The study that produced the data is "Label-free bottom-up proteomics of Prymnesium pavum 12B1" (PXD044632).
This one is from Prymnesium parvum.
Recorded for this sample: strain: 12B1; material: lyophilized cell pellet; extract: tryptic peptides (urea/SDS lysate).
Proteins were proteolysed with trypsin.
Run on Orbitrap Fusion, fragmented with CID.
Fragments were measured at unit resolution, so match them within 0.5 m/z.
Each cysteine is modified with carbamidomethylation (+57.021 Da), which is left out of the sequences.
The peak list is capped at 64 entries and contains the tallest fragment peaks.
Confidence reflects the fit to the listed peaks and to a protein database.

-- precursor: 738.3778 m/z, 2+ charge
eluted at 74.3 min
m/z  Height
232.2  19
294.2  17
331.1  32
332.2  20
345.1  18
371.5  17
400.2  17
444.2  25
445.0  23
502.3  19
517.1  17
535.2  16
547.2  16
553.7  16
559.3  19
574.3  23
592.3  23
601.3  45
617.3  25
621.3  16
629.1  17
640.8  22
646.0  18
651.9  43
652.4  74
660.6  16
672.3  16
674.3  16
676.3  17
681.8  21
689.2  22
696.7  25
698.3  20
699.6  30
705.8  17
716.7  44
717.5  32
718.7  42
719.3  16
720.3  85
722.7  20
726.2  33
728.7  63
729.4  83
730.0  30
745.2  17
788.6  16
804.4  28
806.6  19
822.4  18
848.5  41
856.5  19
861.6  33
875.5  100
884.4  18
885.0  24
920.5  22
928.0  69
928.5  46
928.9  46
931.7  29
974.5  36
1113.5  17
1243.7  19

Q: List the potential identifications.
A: LEQMVADGSTVLGR - 99%

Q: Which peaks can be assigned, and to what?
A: y2+ = 232.2 | y3+ = 345.1 | y4+ = 444.2 | y7+ = 689.2 | y8+ = 804.4 | y9+ = 875.5 | y10+ = 974.5 | y12++ = 617.3 | y13++ = 681.8 | b4+ = 502.3 | b5+ = 601.3 | b6+ = 672.3 | b11-H2O+ = 1113.5 | prec-H2O++ = 729.4

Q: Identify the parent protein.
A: Protein xylosyltransferase (AB1Y20_021109, A0AB34JHE3), residues 253 to 266.

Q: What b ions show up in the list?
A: b4, b5 and b6.

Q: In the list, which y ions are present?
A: y2, y3, y4, y7, y8, y9, y10, y12 and y13.

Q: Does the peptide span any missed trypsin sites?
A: The peptide contains none.